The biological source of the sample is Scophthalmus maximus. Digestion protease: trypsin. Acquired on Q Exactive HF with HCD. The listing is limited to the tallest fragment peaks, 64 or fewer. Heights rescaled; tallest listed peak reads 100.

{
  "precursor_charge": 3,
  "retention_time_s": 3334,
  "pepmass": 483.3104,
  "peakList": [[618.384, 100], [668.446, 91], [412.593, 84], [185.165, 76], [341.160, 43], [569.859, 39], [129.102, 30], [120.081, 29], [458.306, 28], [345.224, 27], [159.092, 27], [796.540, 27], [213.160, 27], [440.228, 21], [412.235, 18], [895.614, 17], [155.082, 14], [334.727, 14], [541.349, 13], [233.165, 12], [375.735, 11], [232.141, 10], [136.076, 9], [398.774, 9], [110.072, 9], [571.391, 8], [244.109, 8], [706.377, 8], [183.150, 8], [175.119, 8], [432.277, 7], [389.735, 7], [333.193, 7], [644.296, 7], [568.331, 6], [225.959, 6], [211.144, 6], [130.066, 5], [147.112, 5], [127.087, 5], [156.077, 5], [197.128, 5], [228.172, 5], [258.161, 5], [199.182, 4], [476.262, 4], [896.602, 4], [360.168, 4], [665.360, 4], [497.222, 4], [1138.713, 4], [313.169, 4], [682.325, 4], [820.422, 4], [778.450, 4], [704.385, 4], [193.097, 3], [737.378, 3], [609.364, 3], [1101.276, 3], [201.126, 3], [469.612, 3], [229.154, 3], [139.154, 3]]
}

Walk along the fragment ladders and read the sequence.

The precursor ion (m/z 483.3104, charge 3+) has a neutral mass of 1446.909 Da.

y series, reading in from the C-terminus, initial value water plus a proton (19.018):
y1 175.119: +156.101 = R
y2 232.141: +57.022 = G
y3 345.224: +113.083 = L/I
y4 458.306: +113.082 = L/I
y5 571.391: +113.085 = L/I
y6 668.446: +97.055 = P
y7 796.540: +128.094 = K
y8 895.614: +99.074 = V
y10 1138.713: +243.099 = a gap that could be D + Q, or E + N, or G + W
Gap from the last y ion to MH+: 309.20 = an unresolved gap

That gives (309.20 Da)(243.099 Da)VKPLLLGR; these steps do not settle the rest. Leu and Ile weigh the same, so both are written L.

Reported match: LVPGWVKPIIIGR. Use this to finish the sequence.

309.20 Da is LVP, whose residues add up to 309.205.
243.099 Da is GW, whose residues add up to 243.101.
The peptide's calculated mass is 1446.907 Da.

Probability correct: 0.99
Fragment annotation: internal PG-CO (127.087); internal PG (155.082); imm W (159.092); y1 (175.119); internal PI-CO (183.150); a2 (185.165); internal VP (197.128); internal PI (211.144); b2 (213.160); internal VK (228.172); y2 (232.141); internal GW (244.109); y6++ (334.727); internal PGW (341.160); y3 (345.224); y7++ (398.774); y11+++ (412.593); internal VPGW (440.228); y4 (458.306); y9++ (541.349); y10++ (569.859); y5 (571.391); y11++ (618.384); y6 (668.446); y7 (796.540); y8 (895.614); y10 (1138.713)